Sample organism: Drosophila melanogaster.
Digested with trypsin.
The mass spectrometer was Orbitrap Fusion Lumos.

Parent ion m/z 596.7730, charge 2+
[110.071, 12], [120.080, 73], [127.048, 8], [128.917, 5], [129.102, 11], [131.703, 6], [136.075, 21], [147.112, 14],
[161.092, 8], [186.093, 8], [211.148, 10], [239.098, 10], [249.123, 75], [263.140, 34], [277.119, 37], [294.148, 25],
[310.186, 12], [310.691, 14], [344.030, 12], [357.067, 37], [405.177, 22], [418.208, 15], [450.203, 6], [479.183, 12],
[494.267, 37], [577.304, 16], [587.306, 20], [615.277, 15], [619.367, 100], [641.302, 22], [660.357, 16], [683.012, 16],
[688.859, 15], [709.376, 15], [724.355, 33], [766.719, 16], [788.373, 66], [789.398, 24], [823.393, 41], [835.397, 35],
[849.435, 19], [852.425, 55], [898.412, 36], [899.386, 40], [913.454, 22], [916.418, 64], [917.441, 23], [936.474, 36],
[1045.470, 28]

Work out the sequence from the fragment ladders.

Precursor neutral mass is 1191.531 Da (m/z 596.7730, charge state 2+).

Start at 19.018 (water plus a proton) and follow the y series from the C-terminus:
y1 147.112: +128.094 = K
y2 294.148: +147.036 = M(+15.99)
y4 494.267: +200.119 = a gap that could be L/I + S, or T + V
y5 641.302: +147.035 = M(+15.99)
y6 788.373: +147.071 = F
y7 916.418: +128.045 = Q
y8 1045.470: +129.052 = E
Delta mass, final y ion to intact peptide (MH+): 147.07 = F

b series, N-terminal end first, starting from the mass of a proton (1.007):
b2 277.119: +276.112 = a gap that could be E + F
b3 405.177: +128.058 = Q
b? 899.386: +494.209 = an unassigned stretch
MH+ - H2O - last b ion: 275.14 = a gap that could be F + Q, or K + M(+15.99)

These steps get as far as FEQFM(+15.99)[gap 200.119]M(+15.99)K, leaving the gaps open.

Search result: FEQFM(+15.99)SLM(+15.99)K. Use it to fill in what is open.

SL weighs 200.116, for the gap of 200.119.
Whole peptide: calculated 1191.530 Da, measured 1191.531.

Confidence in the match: 0.99
Identified fragments: 249.123 -> a(2) | 120.080 -> imm F | 788.373 -> y(6) | 916.418 -> y(7) | 852.425 -> y(7)-CH4SO | 899.386 -> b(7) | 277.119 -> b(2) | 494.267 -> y(4) | 898.412 -> y(7)-H2O | 835.397 -> b(7)-CH4SO | 1045.470 -> y(8) | 294.148 -> y(2) | 641.302 -> y(5) | 405.177 -> b(3) | 577.304 -> y(5)-CH4SO | 147.112 -> y(1) | 129.102 -> y(1)-H2O | 450.203 -> y(7)-NH3(2+)